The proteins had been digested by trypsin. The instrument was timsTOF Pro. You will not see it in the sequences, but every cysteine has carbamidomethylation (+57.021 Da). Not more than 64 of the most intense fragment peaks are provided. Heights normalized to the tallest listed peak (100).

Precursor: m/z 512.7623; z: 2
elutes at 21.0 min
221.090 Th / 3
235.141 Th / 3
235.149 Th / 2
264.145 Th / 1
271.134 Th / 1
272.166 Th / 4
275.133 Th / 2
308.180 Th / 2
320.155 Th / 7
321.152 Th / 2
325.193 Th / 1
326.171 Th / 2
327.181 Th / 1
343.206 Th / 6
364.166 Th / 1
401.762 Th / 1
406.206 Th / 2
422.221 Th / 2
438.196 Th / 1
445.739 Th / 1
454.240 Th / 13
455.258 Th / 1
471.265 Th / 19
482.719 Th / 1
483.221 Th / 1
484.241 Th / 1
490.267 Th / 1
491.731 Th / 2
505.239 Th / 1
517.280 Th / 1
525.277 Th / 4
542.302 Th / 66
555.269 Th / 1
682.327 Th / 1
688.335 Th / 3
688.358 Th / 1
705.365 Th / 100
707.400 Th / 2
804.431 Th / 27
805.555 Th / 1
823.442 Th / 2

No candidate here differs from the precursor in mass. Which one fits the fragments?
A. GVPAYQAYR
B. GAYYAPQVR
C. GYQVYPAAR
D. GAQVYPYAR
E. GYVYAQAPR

GYVYAQAPR, choice E.

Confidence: 99%
Interpreted peaks: b2 221.090; b3 320.155; y3 343.206; y4-NH3 454.240; y4 471.265; b4 483.221; y5-NH3 525.277; y5 542.302; y6-NH3 688.335; y6 705.365; y7 804.431